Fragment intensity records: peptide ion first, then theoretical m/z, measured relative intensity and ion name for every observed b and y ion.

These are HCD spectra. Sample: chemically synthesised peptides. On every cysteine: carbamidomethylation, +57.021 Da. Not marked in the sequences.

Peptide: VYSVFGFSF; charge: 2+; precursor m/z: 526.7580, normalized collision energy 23
166.086  999 <y1>, 253.118  938 <y2>, 800.398  224 <b7>,
887.430  266 <b8>

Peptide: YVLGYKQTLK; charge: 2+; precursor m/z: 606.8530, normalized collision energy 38
147.113  783 <y1>, 260.197  128 <y2>, 263.139  871 <b2>,
309.203  26 <y5 2+>, 361.245  237 <y3>, 376.223  36 <b3>,
390.734  87 <y6 2+>, 419.245  161 <y7 2+>, 433.245  85 <b4>,
475.787  300 <y8 2+>, 489.303  403 <y4>, 525.321  73 <y9 2+>,
617.398  380 <y5>, 780.461  226 <y6>, 837.483  999 <y7>,
950.567  753 <y8>, 953.509  84 <b8>, 1049.635  66 <y9>

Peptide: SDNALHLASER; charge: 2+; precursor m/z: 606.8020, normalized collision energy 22
175.119  126 <y1>, 203.066  33 <b2>, 304.162  20 <y2>,
317.109  125 <b3>, 356.690  129 <y6 2+>, 388.146  477 <b4>,
391.194  166 <y3>, 413.233  84 <y7 2+>, 448.751  86 <y8 2+>,
462.231  370 <y4>, 501.230  247 <b5>, 505.773  999 <y9 2+>,
563.286  85 <y10 2+>, 575.315  472 <y5>, 638.289  324 <b6>,
712.374  976 <y6>, 751.373  257 <b7>, 822.410  107 <b8>,
825.458  359 <y7>, 896.495  85 <y8>, 909.442  22 <b9>,
1010.538  25 <y9>, 1038.485  78 <b10>